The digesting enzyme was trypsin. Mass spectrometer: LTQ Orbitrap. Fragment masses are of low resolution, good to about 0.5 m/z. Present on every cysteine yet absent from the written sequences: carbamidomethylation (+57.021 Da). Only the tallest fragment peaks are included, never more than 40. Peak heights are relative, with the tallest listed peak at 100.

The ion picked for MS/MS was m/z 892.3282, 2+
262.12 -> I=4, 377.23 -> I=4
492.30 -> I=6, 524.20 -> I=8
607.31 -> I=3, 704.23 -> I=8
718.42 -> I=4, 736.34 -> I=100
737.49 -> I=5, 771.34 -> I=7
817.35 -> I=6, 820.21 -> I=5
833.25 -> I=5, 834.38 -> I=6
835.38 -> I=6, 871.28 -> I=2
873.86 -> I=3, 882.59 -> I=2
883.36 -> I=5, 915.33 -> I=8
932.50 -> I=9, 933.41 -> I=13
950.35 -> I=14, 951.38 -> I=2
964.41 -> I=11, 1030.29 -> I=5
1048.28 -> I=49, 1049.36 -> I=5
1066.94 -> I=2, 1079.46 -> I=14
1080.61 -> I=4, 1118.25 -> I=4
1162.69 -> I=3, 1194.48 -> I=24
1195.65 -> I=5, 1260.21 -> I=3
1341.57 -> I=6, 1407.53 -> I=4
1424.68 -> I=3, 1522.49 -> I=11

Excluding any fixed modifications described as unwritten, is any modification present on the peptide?
Yes: oxidation on M3 and phosphorylation on T4.

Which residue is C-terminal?
Arginine, i.e. R.

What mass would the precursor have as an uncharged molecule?
M = (m/z − 1.00728) × 2 = 1782.642 Da.

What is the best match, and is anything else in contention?
GGM(ox)T(ph)FDDLDPDFDSR
Est. probability: 99%

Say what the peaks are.
377.23: y3+
492.30: b5-H3PO4+
524.20: y4+
607.31: b6-H3PO4+
718.42: y6-H2O+
736.34: y6+
737.49: y6+ isotope
820.21: b7+
833.25: y7-H2O+
834.38: y7-NH3+
883.36: parent-H2O++
915.33: b8-H2O+
933.41: b8+
950.35: b9-H3PO4+
951.38: b9-H3PO4+ isotope
964.41: y8+
1030.29: b9-H2O+
1048.28: b9+
1049.36: b9+ isotope
1079.46: y9+
1080.61: y9+ isotope
1194.48: y10+
1195.65: y10+ isotope
1341.57: y11+
1407.53: b12+
1424.68: y12-H3PO4+
1522.49: b13+ or y12+